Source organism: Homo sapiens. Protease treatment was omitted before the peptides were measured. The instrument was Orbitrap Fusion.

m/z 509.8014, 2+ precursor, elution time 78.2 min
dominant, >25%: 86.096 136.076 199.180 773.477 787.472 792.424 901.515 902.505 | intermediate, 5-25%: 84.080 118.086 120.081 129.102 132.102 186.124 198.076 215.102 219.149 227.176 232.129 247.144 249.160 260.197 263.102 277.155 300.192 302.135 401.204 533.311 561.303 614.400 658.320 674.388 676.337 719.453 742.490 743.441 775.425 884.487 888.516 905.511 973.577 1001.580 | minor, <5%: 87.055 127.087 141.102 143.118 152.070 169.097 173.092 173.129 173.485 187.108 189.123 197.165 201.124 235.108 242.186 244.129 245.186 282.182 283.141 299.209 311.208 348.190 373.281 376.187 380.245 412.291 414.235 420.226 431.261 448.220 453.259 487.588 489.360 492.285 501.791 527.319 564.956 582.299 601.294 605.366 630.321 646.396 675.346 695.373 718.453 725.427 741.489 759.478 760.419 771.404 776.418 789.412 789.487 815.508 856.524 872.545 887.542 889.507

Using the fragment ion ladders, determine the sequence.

With a charge of 2+, the precursor at m/z 509.8014 amounts to 1017.588 Da as a neutral molecule.

The y series goes from the C-terminus, and its starting value is water plus a proton (19.018):
y1 118.086: +99.068 = V
y2 232.129: +114.043 = N
y4 492.285: +260.156 = a gap that may be F + L/I (this step gives no order)
y(n) 792.424: +300.139 = a gap that may be H + Y, or N + W (this step gives no order)
y(n) 905.511: +113.087 = L/I
Interval from the last y ion to the full peptide (MH+): 113.08 = L/I

The b ladder begins at 1.007 (a proton) and is read from the N-terminus:
b2 227.176: +226.169 = a mass that would fit L/I + L/I
b4 412.291: +185.115 = a gap that may be G + K (this step gives no order)
b5 527.319: +115.028 = D
b6 674.388: +147.069 = F
b7 787.472: +113.084 = L/I
b8 901.515: +114.043 = N
What is left from the last b ion to MH+ less water: 99.07 = V

Putting the steps together: LL[185.115 Da]DFLNV. This is not a full sequence. Mass does not tell L from I, so L stands for either.

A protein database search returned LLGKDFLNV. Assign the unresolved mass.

185.115: GK, 185.116 by calculation
Peptide mass: 1017.586 Da (calculated).

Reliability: secure, 99%
Peak assignments: imm K-17 (84.080), imm L/I (86.096), imm N (87.055), y1 (118.086), imm F (120.081), GK internal (186.124), a2 (199.180), y2-17 (215.102), b2 (227.176), y2 (232.129), DF-28 internal (235.108), KD internal (244.129), DF internal (263.102), LGK internal (299.209), DFL internal (376.187), b4 (412.291), LGKD internal (414.235), GKDF internal (448.220), y8^2 (453.259), y4 (492.285), b5 (527.319), a6 (646.396), b6 (674.388), a7 (759.478), b7 (787.472), y7 (792.424), b8-17 (884.487), b8 (901.515), y8 (905.511)
Apparently also in the isolation window: YLSKIIPAL (2+), giving y1 (132.102), b2 (277.155), y3 (300.192), b5 (605.366), b6 (718.453), y7 (741.489), b7 (815.508)